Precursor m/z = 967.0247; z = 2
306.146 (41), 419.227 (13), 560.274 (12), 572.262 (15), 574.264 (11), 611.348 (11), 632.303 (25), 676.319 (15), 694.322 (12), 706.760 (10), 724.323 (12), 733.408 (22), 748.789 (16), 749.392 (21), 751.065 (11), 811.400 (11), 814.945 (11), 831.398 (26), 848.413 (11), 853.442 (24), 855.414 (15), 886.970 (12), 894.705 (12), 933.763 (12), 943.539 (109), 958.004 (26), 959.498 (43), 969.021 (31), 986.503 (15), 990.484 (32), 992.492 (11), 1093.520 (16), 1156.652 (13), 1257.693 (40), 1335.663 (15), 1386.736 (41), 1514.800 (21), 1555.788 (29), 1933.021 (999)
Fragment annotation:
  733.408 y6
  943.539 y8
  1156.652 y10
  1257.693 y11
  1386.736 y12
  1514.800 y13
  306.146 b3
  419.227 b4
  676.319 b6
  990.484 b9
  749.392 y13-NH3²⁺
  886.970 y15-H2O²⁺
  958.004 prec-H2O²⁺
  1933.021 prec
Likeliest peptide: AAYLQETGK(+27.99)PLDETLKK
Reliability: 40%
Could also be: nothing close
Measured neutral mass: 1932.035 Da

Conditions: The biological source of the sample is Homo sapiens. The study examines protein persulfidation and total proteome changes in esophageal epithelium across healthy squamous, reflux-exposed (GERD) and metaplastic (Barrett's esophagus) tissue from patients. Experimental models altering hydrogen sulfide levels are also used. Sample details: material: esophageal biopsy. Digestion of the proteins employed trypsin. Measured on timsTOF Pro 2.